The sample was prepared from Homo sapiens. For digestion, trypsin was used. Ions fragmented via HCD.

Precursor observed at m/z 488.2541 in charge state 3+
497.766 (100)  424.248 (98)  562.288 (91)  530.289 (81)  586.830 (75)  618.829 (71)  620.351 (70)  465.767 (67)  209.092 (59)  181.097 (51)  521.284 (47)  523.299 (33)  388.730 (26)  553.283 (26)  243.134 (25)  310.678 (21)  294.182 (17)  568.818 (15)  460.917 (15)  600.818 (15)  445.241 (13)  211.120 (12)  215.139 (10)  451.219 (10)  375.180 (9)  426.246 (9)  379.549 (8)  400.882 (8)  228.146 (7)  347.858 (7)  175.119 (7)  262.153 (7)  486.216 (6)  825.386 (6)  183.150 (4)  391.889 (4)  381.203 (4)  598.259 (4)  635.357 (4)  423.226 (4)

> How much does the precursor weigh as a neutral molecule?
1461.740 Da, i.e. (m/z − 1.00728) × 3.

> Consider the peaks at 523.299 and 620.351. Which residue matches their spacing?
Observed 97.052, residue mass 97.053, matched to proline (P).

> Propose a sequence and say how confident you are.
1. EPLEM[Oxidation]ARPPGPPR - high

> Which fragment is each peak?
y1 at 175.119, b2-H2O at 209.092, int(LE-CO) at 215.139, int(AR) at 228.146, int(LE) at 243.134, y5²⁺ at 262.153, y6²⁺ at 310.678, int(M[Oxidation]AR) at 375.180, y7²⁺ at 388.730, y8²⁺ at 424.248, y4 at 426.246, y12³⁺ at 445.241, b4-H2O at 451.219, y9-CH4SO²⁺ at 465.767, y9²⁺ at 497.766, y5 at 523.299, y10-CH4SO²⁺ at 530.289, y10-H2O²⁺ at 553.283, y10²⁺ at 562.288, y11-CH4SO²⁺ at 586.830, b5-H2O at 598.259, y11²⁺ at 618.829, y6 at 620.351, b7-H2O at 825.386